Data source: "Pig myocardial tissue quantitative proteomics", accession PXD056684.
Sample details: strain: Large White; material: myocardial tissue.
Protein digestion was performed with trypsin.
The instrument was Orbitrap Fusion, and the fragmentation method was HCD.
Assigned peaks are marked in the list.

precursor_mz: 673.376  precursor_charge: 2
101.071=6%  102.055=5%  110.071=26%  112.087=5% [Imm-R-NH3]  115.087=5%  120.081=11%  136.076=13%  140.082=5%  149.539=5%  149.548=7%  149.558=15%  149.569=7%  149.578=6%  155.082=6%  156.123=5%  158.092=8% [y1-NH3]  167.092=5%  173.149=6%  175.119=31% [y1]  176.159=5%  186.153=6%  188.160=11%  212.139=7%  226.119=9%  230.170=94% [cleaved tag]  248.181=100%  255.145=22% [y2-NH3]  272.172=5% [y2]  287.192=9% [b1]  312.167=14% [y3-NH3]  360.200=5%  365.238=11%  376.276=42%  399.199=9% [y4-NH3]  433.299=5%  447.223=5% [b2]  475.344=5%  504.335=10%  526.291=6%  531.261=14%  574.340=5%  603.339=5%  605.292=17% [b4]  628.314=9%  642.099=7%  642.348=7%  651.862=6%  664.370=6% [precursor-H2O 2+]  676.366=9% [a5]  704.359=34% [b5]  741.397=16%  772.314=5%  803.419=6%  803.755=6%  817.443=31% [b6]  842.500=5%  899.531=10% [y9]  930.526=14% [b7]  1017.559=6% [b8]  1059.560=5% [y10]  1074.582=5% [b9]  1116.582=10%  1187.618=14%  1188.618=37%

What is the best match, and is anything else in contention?
[+229.1629]-GC[+57.0215]GTVLLSGPR
Posterior probability: 99%
Looks chimeric with: [+229.1629]-DADPLVM[+15.9949]GAPGAPMDVHC[+57.0215]HDANR (4+), giving 360.200 [y3], 531.261 [b3], 628.314 [b4], 741.397 [b5], 772.314 [y6]